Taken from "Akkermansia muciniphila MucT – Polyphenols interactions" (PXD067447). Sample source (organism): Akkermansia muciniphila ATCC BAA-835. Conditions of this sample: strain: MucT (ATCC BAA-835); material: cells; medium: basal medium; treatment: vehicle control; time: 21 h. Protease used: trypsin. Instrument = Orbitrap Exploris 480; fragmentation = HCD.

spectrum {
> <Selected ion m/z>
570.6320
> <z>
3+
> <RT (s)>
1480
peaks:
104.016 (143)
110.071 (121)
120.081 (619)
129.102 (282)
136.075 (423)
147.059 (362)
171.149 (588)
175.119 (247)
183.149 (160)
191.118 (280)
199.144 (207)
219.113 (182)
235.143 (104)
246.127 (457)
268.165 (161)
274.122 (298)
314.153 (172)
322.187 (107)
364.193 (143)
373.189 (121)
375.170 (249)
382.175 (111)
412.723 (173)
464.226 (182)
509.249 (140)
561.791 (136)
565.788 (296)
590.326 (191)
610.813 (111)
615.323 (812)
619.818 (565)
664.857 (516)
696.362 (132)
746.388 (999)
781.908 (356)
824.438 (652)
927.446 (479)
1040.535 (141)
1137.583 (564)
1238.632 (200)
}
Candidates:
1) FAYVVLYEGRAHER | 0.99
Calculated mass: 1708.8685 Da | Precursor mass error: +3.3 ppm | Share of listed intensity explained: 48% | Bond coverage: 7 of 13 | Protein match: Peptidoglycan glycosyltransferase (Amuc_0514, B2UNY2) | Location: 640-653 | Organism: Akkermansia muciniphila | Neutral mass: 1708.874 Da | Order not shown by the fragments: Y7-E13
Peaks accounted for:
175.119 → y1
509.249 → y8^2+
565.788 → y9^2+
615.323 → y10^2+
664.857 → y11^2+
746.388 → y12^2+
781.908 → y13^2+
219.113 → b2
382.175 → b3
191.118 → a2
171.149 → int. VV-CO
199.144 → int. VV
110.071 → immonium H
120.081 → immonium F
136.075 → immonium Y